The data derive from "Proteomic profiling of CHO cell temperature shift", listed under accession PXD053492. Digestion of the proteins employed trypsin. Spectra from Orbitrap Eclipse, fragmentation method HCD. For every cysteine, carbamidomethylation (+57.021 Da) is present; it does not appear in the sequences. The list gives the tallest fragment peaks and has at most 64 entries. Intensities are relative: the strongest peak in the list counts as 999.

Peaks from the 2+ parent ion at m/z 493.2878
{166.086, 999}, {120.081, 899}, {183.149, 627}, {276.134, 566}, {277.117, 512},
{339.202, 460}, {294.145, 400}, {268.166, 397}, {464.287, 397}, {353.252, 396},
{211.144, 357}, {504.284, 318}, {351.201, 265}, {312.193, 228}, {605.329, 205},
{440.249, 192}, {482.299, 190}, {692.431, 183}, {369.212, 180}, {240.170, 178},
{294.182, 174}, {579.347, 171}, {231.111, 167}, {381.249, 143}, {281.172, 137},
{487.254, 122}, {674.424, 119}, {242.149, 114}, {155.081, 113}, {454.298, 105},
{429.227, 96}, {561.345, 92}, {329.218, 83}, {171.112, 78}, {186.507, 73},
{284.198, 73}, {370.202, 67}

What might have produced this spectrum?
IGPITPLQF
Confidence in the match: confident

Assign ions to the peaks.
120.081,imm. F
155.081,internal-GP
166.086,y1
171.112,b2
183.149,internal-PI-CO
211.144,internal-PI
240.170,a3
242.149,internal-LQ
268.166,b3
276.134,y2-H2O
277.117,y2-NH3
294.145,y2
294.182,internal-PIT-H2O
312.193,internal-PIT
339.202,internal-PLQ
353.252,a4
369.212,internal-GPIT
381.249,b4
440.249,internal-TPLQ
454.298,a5
464.287,b5-H2O
482.299,b5
487.254,y4-NH3
504.284,y4
561.345,b6-H2O
579.347,b6
605.329,y5
674.424,b7-H2O
692.431,b7

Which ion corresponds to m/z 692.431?
m/z 692.431 is b7: the first 7 residues (IGPITPL), charge 1+.

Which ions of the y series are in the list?
y1, y2, y4 and y5.